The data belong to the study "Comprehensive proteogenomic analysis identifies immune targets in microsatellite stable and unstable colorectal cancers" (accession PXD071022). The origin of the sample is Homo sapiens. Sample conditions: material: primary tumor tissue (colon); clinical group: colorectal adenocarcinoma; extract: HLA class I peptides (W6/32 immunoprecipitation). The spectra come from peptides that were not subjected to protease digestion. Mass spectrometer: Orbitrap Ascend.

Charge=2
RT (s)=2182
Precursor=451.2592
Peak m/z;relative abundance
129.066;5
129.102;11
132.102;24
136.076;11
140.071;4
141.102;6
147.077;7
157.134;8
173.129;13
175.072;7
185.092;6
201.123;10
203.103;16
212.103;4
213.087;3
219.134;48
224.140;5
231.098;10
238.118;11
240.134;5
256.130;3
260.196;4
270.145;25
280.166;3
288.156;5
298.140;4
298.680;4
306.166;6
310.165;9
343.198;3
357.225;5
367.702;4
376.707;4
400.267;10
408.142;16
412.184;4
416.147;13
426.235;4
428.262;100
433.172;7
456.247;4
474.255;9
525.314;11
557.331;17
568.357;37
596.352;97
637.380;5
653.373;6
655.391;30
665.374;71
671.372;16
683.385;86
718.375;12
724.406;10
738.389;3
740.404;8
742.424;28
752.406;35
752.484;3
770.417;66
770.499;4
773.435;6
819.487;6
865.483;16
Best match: RTVAPASSL
Probability correct: 0.99
Modifications: none
Calculated monoisotopic mass: 900.5029 Da
Matched intensity: 70%
Cleavages seen: 6 of 8
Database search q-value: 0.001
Source protein: Granulocyte-macrophage colony-stimulating factor receptor subunit alpha (CSF2RA, P15509)
Location: 28-36
Observed mass: 900.504 Da
Fragment matches: 428.262 b4, 596.352 b6, 683.385 b7, 665.374 b7-H2O, 770.417 b8, 219.134 y2, 568.357 a6, 752.406 b8-H2O, 655.391 a7, 742.424 a8, 132.102 y1, 525.314 b5, 238.118 PAS-H2O internal, 400.267 a4, 201.123 y2-H2O, 474.255 y5, 147.077 SS-CO internal, 175.072 SS internal, 306.166 y3, 240.134 APA internal, 357.225 b3, 288.156 y3-H2O, 376.707 b8-H2O++, 298.680 b6++, 456.247 y5-H2O, 256.130 PAS internal